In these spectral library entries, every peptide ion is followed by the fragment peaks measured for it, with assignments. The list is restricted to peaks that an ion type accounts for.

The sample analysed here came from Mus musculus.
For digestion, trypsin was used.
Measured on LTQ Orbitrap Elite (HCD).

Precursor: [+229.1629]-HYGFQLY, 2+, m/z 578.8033
[101.071 19] "Q immonium"
[110.071 35] "H immonium"
[120.081 63] "F immonium"
[136.076 77] "Y immonium"
[182.081 17] "y1"
[230.171 83] "intact tag"
[367.230 82] "b1"
[367.692 17] "b4^2"
[530.294 24] "b2"
[587.314 100] "b3"
[706.390 36] "a4"
[734.381 63] "b4"
[862.448 19] "b5"
Probability correct: 0.95

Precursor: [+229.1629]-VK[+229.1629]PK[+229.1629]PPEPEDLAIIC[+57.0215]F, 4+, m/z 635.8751
[120.081 31] "F immonium"
[133.043 25] "C(cam) immonium"
[166.087 13] "y1"
[230.171 35] "intact tag"
[301.243 4] "a1"
[308.106 8] "y2-H2O"
[326.117 23] "y2"
[329.237 7] "b1"
[342.130 4] "int. PED"
[343.751 4] "b2^2"
[455.322 5] "int. K[+229.1629]P"
[488.657 17] "b7^3"
[564.021 6] "b9^3"
[570.913 16] "b4^2"
[602.365 100] "b10^3"
[640.058 23] "b11^3"
[663.740 8] "b12^3"
[686.503 7] "b2"
[732.482 32] "b7^2"
[845.533 4] "b9^2"
[903.045 57] "b10^2"
[959.579 17] "b11^2"
[995.106 19] "b12^2"
[1140.807 4] "b4"
Probability correct: 0.99